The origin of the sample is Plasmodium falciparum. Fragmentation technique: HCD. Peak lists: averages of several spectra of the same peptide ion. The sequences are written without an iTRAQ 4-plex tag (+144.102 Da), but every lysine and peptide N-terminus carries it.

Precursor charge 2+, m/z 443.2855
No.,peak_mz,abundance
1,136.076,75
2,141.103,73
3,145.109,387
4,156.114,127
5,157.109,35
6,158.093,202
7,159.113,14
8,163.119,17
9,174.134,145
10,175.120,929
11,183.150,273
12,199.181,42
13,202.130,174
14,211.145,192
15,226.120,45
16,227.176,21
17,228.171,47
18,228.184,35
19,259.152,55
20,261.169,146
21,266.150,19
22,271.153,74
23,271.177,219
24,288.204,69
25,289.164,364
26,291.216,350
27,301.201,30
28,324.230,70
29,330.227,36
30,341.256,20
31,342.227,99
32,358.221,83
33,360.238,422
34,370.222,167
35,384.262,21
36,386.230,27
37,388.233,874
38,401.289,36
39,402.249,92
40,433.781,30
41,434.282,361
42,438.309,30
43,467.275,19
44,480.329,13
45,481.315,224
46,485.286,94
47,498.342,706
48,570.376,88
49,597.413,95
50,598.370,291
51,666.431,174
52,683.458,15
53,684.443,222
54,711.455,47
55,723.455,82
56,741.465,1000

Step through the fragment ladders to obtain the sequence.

Precursor at m/z 443.2855 and 2+, hence neutral mass 884.556 Da.

y series, reading in from the C-terminus, initial value water plus a proton (19.018):
y1 175.120: +156.102 = R
y2 288.204: +113.084 = L/I
y3 401.289: +113.085 = L/I
y4 498.342: +97.053 = P
y5 597.413: +99.071 = V
y6 684.443: +87.030 = S
End of the y ladder to MH+: 201.12 = G with the terminal +144.10

Start at 1.007 (a proton) and follow the b series from the N-terminus:
b1 202.130: +201.123 = G with the terminal +144.10
b2 289.164: +87.034 = S
b3 388.233: +99.069 = V
b4 485.286: +97.053 = P
b5 598.370: +113.084 = L/I
b6 711.455: +113.085 = L/I
From the final b ion to the full peptide (MH+, water subtracted): 156.10 = R

The peptide in the match is GSVPILR, at 884.557 Da by calculation. These steps cannot tell L from I.

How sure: 0.99
Annotated peaks:
145.109 cleaved tag
157.109 y1-18
158.093 y1-17
174.134 a1
175.120 y1
183.150 internal PI-28
199.181 internal IL-28
202.130 b1
211.145 internal PI
227.176 internal IL
261.169 a2
271.153 b2-18
271.177 y2-17
288.204 y2
289.164 b2
324.230 internal PIL
360.238 a3
370.222 b3-18
384.262 y3-17
388.233 b3
401.289 y3
434.282 precursor-18^2+
467.275 b4-18
480.329 y4-18
481.315 y4-17
485.286 b4
498.342 y4
570.376 a5
597.413 y5
598.370 b5
666.431 y6-18
683.458 a6
684.443 y6
711.455 b6